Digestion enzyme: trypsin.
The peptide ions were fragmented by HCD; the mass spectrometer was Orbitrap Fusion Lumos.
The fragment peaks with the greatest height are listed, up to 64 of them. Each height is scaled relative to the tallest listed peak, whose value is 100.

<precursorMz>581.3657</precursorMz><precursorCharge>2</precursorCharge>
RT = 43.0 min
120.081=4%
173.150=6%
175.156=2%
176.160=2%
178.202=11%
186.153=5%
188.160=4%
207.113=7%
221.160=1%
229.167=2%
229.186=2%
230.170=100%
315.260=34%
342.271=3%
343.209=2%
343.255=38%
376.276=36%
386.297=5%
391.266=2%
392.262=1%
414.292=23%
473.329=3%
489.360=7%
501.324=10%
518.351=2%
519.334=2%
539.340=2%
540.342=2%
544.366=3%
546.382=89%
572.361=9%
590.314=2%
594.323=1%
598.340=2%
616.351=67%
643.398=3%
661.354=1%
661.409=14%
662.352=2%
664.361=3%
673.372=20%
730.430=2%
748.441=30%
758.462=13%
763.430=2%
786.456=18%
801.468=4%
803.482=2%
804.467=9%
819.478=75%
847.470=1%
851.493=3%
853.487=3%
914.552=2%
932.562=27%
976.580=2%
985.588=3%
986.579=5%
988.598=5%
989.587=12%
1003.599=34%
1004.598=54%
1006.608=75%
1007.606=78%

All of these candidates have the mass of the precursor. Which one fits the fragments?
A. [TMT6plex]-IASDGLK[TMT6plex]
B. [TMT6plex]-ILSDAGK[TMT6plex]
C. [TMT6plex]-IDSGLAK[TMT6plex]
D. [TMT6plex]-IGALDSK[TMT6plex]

Candidate A. Count of matched b and y ions: 12 for A, 4 for B, 4 for C and 4 for D.

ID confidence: very strong
Fragment assignments:
376.276  y1
489.360  y2
546.382  y3
661.409  y4
748.441  y5
819.478  y6
343.255  b1
414.292  b2
501.324  b3
616.351  b4
673.372  b5
786.456  b6
643.398  y4-H2O
730.430  y5-H2O
801.468  y6-H2O
598.340  b4-H2O
315.260  a1
386.297  a2
473.329  a3
758.462  a6
572.361  prec-H2O++
230.170  whole tag